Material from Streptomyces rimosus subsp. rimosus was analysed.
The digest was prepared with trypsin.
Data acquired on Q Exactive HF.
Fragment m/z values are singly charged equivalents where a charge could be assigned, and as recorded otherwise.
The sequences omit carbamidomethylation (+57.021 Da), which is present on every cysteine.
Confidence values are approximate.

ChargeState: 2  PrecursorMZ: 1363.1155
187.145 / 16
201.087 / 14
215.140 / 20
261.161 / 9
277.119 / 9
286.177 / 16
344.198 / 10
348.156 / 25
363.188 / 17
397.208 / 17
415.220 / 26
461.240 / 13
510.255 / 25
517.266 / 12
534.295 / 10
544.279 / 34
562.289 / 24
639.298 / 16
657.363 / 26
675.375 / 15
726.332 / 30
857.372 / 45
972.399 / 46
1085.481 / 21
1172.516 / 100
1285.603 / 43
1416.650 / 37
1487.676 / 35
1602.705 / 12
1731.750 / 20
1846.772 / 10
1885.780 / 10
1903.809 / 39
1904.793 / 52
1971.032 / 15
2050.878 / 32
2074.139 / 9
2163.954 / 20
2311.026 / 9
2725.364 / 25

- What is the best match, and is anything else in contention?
  TLAEFLFGDEDAMISLDMSEFSEK
Match probability: 99%

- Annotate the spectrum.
  a2 187.145; int(AE) 201.087; b2 215.140; int(FL) 261.161; int(EF) 277.119; b3 286.177; int(AEF) 348.156; y3 363.188; b4-H2O 397.208; b4 415.220; int(LAEF) 461.240; y4 510.255; a5 534.295; b5-H2O 544.279; b5 562.289; y5 639.298; b6-H2O 657.363; b6 675.375; y6 726.332; y7 857.372; y8 972.399; y9 1085.481; y10 1172.516; y11 1285.603; y12 1416.650; y13 1487.676; y14 1602.705; y15 1731.750; y16 1846.772; y17-H2O 1885.780; y17 1903.809; y18 2050.878; y19 2163.954; y20 2311.026

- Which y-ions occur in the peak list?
  y3, y4, y5, y6, y7, y8, y9, y10, y11, y12, y13, y14, y15, y16, y17, y18, y19 and y20.